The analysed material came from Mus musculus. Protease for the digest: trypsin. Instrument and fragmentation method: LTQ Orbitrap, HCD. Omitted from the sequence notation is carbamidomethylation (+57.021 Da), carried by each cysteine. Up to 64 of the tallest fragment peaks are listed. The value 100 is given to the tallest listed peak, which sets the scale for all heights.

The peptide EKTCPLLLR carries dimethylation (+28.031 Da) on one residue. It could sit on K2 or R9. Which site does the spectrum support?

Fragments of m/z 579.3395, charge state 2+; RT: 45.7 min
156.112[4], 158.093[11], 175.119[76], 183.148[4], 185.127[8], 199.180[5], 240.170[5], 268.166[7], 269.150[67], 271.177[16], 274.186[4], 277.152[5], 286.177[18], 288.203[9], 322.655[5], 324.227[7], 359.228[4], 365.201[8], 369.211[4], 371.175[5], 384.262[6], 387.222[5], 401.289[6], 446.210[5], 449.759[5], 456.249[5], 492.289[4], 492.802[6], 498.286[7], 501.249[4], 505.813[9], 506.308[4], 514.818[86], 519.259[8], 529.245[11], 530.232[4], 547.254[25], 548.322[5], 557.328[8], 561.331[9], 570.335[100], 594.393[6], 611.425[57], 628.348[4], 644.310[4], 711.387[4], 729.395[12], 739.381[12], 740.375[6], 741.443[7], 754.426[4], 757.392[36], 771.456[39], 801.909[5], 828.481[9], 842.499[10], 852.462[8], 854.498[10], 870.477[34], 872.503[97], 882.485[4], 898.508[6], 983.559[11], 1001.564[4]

When tested against y1 at 175.119, y5 at 611.425 and y7 at 872.503, the placement at K2 holds and the placement at R9 does not. The site of modification is K2; the peptide is EK(me2)TCPLLLR.

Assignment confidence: 0.90
Peak annotations: {"158.093": "y1-NH3", "175.119": "y1", "268.166": "b2-H2O", "269.150": "b2-NH3", "271.177": "y2-NH3", "286.177": "b2", "288.203": "y2", "322.655": "b5^2", "324.227": "int(PLL)", "359.228": "a3", "369.211": "b3-H2O", "371.175": "int(CPL)", "384.262": "y3-NH3", "387.222": "b3", "401.289": "y3", "492.289": "b8^2", "505.813": "y8-H2O^2", "506.308": "y8-NH3^2", "514.818": "y8^2", "519.259": "a4", "529.245": "b4-H2O", "530.232": "b4-NH3", "547.254": "b4", "570.335": "precursor-H2O^2", "594.393": "y5-NH3", "611.425": "y5", "644.310": "b5", "729.395": "a6", "739.381": "b6-H2O", "754.426": "y6-NH3", "757.392": "b6", "771.456": "y6", "852.462": "b7-H2O", "854.498": "y7-H2O", "870.477": "b7", "872.503": "y7", "983.559": "b8"}